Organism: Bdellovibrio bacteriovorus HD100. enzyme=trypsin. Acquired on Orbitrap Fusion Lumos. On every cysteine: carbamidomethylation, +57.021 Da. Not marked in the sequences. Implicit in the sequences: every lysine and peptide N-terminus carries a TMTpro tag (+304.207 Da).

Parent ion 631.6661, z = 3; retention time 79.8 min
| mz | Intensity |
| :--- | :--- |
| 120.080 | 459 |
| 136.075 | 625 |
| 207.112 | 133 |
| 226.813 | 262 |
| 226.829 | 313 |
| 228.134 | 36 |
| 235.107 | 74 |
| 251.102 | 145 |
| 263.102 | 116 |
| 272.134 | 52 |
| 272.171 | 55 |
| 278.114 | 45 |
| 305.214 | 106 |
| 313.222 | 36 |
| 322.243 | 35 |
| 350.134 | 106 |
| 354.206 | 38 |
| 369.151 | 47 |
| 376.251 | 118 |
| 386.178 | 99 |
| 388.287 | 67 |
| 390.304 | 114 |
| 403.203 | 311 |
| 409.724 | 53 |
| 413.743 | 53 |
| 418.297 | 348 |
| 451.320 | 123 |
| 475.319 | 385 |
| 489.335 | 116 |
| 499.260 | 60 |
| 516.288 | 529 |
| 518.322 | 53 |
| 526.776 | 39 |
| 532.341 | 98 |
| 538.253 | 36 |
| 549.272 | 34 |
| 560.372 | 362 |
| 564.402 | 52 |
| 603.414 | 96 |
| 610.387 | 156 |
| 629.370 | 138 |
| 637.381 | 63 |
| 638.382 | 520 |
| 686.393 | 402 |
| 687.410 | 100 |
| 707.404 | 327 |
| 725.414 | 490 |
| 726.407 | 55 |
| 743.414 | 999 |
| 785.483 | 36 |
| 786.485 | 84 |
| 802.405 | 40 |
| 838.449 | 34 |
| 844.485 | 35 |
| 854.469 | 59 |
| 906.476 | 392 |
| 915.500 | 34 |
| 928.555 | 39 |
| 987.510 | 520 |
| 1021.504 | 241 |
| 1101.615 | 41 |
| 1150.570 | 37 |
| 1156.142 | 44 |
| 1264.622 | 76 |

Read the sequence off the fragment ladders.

Precursor neutral mass is 1891.976 Da (m/z 631.6661, charge state 3+).

y ions, from the C-terminus, starting at water plus a proton (19.018):
y 403.203: +384.185 = residues left unassigned
y 516.288: +113.085 = L/I
y 629.370: +113.082 = L/I
y 686.393: +57.023 = G
y 743.414: +57.021 = G
y 906.476: +163.062 = Y
y 1021.504: +115.028 = D
Delta (MH+ - last y): 871.48 = residues left unassigned

Stepping through the b ions from the N-terminus, beginning from a proton (1.007):
b1 418.297: +417.290 = L/I with the terminal +304.21
b2 475.319: +57.022 = G
b3 638.382: +163.063 = Y
b4 725.414: +87.032 = S
b6 987.510: +262.096 = a gap, perhaps D + F, or M + M
b7 1150.570: +163.060 = Y
b 1264.622: +114.052 = possibly N, or G + G

From b 725.414, y 1021.504 and the neutral mass: 147.07 = F

The steps fix LGYSFDYGGLL{384.185}, where a mass stands for residues that they leave open. I and L are not distinguished.

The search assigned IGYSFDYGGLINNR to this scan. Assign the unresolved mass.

NNR weighs 384.187, for the gap of 384.185.
The peptide's calculated mass is 1891.975 Da.

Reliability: 0.99
Interpreted peaks:
120.080,imm F
136.075,imm Y
207.112,internal SF-CO
228.134,internal IN
235.107,internal SF
251.102,internal YS
263.102,internal FD
272.134,y2-NH3
278.114,internal YGG
305.214,intact tag
350.134,internal SFD
386.178,y3-NH3
390.304,a1
403.203,y3
418.297,b1
475.319,b2
499.260,y4-NH3
516.288,y4
610.387,a3
629.370,y5
638.382,b3
686.393,y6
707.404,b4-H2O
725.414,b4
743.414,y7
854.469,b5-H2O
906.476,y8
987.510,b6
1021.504,y9
1150.570,b7
1264.622,b9